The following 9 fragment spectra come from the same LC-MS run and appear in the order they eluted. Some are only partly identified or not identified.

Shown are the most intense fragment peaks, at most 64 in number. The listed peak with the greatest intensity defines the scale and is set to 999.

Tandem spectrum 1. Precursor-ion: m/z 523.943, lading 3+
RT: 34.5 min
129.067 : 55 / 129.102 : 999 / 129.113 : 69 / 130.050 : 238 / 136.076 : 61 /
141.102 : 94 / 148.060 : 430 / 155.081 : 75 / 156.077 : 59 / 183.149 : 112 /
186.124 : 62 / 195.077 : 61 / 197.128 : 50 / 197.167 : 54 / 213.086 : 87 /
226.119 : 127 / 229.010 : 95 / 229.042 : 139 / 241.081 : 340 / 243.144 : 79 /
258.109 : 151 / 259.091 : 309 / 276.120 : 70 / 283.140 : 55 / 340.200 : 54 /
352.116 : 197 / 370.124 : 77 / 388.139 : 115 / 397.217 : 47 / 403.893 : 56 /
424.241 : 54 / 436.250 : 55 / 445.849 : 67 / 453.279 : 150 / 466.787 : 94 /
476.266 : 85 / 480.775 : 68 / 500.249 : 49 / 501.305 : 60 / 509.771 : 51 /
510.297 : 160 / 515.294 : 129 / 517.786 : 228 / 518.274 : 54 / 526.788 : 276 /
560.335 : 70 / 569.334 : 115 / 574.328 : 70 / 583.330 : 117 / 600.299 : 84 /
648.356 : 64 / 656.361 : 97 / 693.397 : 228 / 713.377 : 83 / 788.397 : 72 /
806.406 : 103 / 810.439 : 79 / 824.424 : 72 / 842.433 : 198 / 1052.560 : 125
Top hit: KNPLPSK[+57.0215]ETIEQE - 40%; alternatively KNPLPSKE[+57.0215]TIEQE - 35%
The fragments leave the site open.
Neutral mass: 1568.807 Da
Assigned peaks (first sequence):
130.050	y(1)-H2O
148.060	y(1)
226.119	b(2)-NH3
243.144	b(2)
258.109	y(2)-H2O
259.091	y(2)-NH3
276.120	y(2)
340.200	b(3)
388.139	y(3)-NH3
436.250	b(4)-NH3
453.279	b(4)
476.266	b(8)++
517.786	b(9)-H2O++
518.274	precursor-NH3+++
526.788	b(9)++
574.328	b(10)-H2O++
583.330	b(10)++
600.299	int(PSK[+57.0215]ET)
713.377	int(PSK[+57.0215]ETI)
1052.560	b(9)

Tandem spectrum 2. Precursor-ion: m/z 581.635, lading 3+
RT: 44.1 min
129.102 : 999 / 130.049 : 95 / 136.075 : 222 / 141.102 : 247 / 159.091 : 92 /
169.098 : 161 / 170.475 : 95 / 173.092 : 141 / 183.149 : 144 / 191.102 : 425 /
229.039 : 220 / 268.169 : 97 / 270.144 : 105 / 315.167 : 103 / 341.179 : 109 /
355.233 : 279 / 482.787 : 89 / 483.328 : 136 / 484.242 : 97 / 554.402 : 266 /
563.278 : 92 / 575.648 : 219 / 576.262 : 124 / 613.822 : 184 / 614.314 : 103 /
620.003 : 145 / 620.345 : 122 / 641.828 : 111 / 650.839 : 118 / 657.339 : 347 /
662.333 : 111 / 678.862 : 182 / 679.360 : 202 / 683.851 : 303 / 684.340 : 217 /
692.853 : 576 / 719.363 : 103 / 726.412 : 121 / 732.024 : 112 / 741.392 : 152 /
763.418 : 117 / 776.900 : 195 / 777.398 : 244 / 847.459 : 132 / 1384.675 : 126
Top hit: KE[+57.0215]IEVLERGDSAPATA - 30%
Neutral mass: 1741.883 Da
Assigned peaks:
173.092	y(2)-H2O
191.102	y(2)
270.144	b(4)-H2O++
315.167	b(2)
341.179	y(4)-H2O
613.822	b(10)++
657.339	b(11)++
683.851	b(12)-H2O++
684.340	b(12)-NH3++
692.853	b(12)++
741.392	b(13)++
776.900	b(14)++
777.398	b(14)++ M+1

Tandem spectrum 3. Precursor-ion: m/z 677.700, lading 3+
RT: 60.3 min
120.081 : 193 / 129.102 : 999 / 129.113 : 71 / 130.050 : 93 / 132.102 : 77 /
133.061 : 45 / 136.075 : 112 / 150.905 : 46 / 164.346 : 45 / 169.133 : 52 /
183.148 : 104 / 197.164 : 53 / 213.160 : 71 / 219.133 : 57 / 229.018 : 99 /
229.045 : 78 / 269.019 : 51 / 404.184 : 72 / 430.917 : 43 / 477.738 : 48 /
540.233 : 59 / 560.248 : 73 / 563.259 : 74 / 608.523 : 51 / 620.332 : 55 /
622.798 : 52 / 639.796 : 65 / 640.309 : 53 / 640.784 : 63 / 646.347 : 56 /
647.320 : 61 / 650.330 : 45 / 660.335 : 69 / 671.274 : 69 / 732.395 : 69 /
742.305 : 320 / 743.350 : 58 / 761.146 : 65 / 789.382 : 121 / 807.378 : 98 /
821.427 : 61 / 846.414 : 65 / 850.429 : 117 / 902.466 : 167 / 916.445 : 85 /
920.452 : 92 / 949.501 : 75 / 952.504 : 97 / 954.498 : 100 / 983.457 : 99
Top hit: KVLIVYAHQEPKSFN[+0.9840]GSL - 85%
Backbone bonds with an ion: 6 of 17
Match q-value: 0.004
Neutral mass: 2030.078 Da
Stretches of unproven order: K1-V2, V5-A7, H8-E10, P11-G16
Assigned peaks:
120.081	immonium F
132.102	y(1)
136.075	immonium Y
219.133	y(2)
622.798	y(11)++
789.382	y(14)++
850.429	y(8)
902.466	y(16)++

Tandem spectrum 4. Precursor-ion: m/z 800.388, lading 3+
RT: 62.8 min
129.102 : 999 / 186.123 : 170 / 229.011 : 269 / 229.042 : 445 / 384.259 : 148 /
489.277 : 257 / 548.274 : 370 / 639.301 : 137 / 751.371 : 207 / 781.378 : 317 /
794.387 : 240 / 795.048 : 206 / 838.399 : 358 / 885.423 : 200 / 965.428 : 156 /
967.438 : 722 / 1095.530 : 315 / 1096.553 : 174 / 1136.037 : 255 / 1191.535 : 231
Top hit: KGLSEDTTEETLKESFDGSVRA - 90%
Backbone bonds with an ion: 9 of 21
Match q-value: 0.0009
Neutral mass: 2398.142 Da
Cleavage: one end was not made by the enzyme
Stretches of unproven order: L3-D6, T7-T11, F16-D17, G18-A22
Assigned peaks:
186.123	b(2)
489.277	y(5)
548.274	y(10)++
751.371	y(7)
781.378	b(14)++
794.387	precursor-H2O+++
838.399	y(8)
885.423	y(16)++
967.438	y(9)
1095.530	y(10)
1136.037	y(21)++
1191.535	b(11)

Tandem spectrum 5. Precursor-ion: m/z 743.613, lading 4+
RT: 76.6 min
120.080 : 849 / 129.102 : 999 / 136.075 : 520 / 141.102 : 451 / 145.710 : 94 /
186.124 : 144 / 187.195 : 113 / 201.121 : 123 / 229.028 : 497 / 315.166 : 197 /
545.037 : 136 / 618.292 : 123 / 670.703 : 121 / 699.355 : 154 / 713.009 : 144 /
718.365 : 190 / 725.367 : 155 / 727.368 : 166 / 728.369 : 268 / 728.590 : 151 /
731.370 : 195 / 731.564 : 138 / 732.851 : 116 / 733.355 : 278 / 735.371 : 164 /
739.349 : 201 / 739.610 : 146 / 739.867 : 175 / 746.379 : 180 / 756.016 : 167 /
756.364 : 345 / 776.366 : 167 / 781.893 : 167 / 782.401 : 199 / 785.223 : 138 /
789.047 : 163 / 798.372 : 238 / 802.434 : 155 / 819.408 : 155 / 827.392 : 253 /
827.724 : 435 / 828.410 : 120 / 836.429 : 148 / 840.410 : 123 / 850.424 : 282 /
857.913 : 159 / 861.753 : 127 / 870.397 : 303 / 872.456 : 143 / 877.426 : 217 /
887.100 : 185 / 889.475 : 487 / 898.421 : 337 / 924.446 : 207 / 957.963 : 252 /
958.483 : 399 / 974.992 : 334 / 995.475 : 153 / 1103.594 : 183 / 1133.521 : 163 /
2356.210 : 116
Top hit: KE[+57.0215]FNAETFTFHADIC[+57.0215]TLSEKERQI - 20%; alternatively K[+57.0215]EFNAETFTFHADIC[+57.0215]TLSEKERQI - 5%; alternatively [+57.0215]-KEFNAETFTFHADIC[+57.0215]TLSEKERQI - 5%
The fragments leave the site open.
Neutral mass: 2970.423 Da
Assigned peaks (first sequence):
120.080	immonium F
315.166	b(2)
739.349	precursor-NH3++++
746.379	y(12)++
776.366	b(6)
781.893	y(13)++
782.401	y(13)++ M+1
798.372	b(13)++
802.434	y(6)
850.424	y(14)++
872.456	y(7)-NH3
889.475	y(7)
1103.594	y(9)

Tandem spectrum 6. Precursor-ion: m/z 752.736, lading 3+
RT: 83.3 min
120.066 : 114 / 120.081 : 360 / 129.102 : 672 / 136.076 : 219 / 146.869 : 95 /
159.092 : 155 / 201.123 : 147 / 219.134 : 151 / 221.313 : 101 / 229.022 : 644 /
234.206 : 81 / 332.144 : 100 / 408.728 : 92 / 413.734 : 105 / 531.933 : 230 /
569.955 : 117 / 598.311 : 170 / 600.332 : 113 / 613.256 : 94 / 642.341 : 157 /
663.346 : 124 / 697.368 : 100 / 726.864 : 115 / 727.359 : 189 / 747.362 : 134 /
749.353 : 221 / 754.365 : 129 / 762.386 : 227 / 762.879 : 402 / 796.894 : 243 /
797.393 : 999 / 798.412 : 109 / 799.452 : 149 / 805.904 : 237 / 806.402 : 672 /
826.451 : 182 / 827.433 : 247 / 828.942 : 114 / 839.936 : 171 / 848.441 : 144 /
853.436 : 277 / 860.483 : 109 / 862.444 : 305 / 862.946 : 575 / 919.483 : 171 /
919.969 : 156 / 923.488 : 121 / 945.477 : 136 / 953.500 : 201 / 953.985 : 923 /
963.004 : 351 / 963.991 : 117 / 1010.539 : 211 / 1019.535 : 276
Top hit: KRNQDLAPNSAEQ[+0.9840]ASILSLVT - 45%; alternatively KRNQDLAPN[+0.9840]SAEQASILSLVT - 40%
The fragments leave the site open.
Neutral mass: 2255.186 Da
Assigned peaks (first sequence):
120.066	y(1)
201.123	y(2)-H2O
219.134	y(2)
413.734	b(7)++
598.311	b(11)++
642.341	b(5)
727.359	b(13)++
754.365	b(14)-NH3++
762.879	b(14)++
797.393	b(15)-H2O++
806.402	b(15)++
826.451	b(7)
862.946	b(16)++
919.483	b(17)++
923.488	b(8)
953.985	b(18)-H2O++
963.004	b(18)++
1010.539	b(19)-H2O++
1019.535	b(19)++

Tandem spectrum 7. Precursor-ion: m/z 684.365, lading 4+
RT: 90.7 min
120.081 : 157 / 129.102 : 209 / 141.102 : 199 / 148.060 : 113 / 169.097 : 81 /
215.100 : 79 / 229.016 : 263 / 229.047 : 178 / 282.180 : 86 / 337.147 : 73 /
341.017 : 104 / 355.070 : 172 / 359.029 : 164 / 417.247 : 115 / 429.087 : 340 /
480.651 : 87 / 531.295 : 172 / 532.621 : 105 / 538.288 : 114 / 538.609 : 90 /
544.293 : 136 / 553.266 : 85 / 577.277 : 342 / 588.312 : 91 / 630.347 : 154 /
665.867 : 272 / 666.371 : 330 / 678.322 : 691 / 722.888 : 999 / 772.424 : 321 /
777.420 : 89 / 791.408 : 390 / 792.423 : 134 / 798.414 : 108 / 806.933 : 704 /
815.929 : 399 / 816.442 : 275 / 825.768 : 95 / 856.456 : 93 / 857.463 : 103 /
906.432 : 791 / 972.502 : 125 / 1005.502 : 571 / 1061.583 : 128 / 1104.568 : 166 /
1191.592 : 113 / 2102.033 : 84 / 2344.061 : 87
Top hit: GKLTGMAFRVPTANVSVVDLTC[+57.0215]RLE - 35%; alternatively [+57.0215]-KLTGMAFRVPTANVSVVDLTC[+57.0215]RLE - 35%; alternatively K[+57.0215]LTGMAFRVPTANVSVVDLTC[+57.0215]RLE - 15%
Neutral mass: 2733.431 Da
Assigned peaks (first sequence):
120.081	immonium F
141.102	b(3)-H2O++
148.060	y(1)
169.097	b(2)-NH3
215.100	int(VD)
282.180	b(3)-NH3
417.247	y(3)
531.295	b(10)++
544.293	b(16)+++
577.277	y(4)
588.312	b(6)
630.347	b(12)++
665.867	b(13)++
666.371	b(13)++ M+1
678.322	y(5)
722.888	b(14)++
772.424	b(15)++
791.408	y(6)
806.933	b(16)-H2O++
815.929	b(16)++
856.456	b(17)-H2O++
906.432	y(7)
1005.502	y(8)
1061.583	b(10)
1104.568	y(9)
1191.592	y(10)

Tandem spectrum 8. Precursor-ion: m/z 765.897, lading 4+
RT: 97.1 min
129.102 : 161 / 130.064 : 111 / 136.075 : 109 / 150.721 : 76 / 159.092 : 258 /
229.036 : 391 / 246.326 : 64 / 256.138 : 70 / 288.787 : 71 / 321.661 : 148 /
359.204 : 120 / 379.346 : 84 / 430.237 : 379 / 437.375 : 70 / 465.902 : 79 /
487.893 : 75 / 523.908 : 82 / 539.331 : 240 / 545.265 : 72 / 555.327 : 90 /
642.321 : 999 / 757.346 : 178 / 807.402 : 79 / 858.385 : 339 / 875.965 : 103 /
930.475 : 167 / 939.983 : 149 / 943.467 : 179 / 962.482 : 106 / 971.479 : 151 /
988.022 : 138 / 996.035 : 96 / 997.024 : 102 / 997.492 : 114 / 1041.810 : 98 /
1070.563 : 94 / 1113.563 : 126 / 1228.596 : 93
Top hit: RPTSISWDGLDSGKLYTLVLTDPDAPSR - 90%
Backbone bonds with an ion: 13 of 27
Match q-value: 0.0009
Neutral mass: 3059.559 Da
Cleavage: one end was not made by the enzyme
Stretches of unproven order: R1-I5, S6-D8, G9-L10, S12-L15, Y16-L18, P26-R28
Assigned peaks:
136.075	immonium Y
159.092	immonium W
321.661	y(6)++
359.204	y(3)
430.237	y(4)
545.265	y(5)
555.327	b(5)
642.321	y(6)
757.346	y(7)
807.402	b(15)++
858.385	y(8)
930.475	b(17)-H2O++
943.467	b(8)
971.479	y(9)
1070.563	y(10)
1113.563	b(10)
1228.596	b(11)

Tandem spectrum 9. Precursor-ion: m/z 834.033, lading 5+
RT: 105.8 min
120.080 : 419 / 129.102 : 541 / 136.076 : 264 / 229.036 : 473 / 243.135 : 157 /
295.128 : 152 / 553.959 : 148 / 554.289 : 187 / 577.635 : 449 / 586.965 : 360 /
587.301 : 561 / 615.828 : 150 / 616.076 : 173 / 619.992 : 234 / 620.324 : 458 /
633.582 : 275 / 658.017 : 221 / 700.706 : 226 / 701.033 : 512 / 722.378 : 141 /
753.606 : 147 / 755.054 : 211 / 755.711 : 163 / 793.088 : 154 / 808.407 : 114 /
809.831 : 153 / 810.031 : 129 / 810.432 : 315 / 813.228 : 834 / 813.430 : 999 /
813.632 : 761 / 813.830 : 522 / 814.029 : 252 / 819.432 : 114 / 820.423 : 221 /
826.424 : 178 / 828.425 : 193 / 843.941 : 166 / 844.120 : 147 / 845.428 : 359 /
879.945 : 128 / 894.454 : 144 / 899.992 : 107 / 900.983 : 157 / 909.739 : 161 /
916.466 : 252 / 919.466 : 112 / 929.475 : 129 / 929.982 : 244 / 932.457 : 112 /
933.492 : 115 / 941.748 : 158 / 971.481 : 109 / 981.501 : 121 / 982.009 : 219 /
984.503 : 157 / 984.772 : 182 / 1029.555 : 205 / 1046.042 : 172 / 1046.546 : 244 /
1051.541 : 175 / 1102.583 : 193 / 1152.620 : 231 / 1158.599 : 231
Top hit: no peptide assigned
Neutral mass: 4165.129 Da

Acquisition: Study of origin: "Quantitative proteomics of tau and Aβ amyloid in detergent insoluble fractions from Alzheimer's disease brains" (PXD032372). The origin of the sample is Homo sapiens. The sample: material: frontal cortex; clinical group: Alzheimer's disease. Proteolysis was carried out with Lys-N. Instrument = Orbitrap Eclipse; fragmentation = HCD.